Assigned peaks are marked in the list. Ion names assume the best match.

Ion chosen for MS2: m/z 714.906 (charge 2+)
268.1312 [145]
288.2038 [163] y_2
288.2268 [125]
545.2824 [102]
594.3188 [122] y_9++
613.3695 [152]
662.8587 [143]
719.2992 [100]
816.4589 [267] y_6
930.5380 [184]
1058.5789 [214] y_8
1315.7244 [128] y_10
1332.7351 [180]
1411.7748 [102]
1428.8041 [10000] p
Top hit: LKEELAQK[hydroxyisobutyryl]DIR (confidence 30%)
Precursor neutral mass: 1427.797 Da

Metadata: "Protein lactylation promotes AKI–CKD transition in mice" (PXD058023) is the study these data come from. Organism of origin: Mus musculus. Digestion: trypsin. Run on timsTOF Pro. These are deconvoluted peaks, so an ion of higher charge, the precursor included, can appear at its 1+ m/z.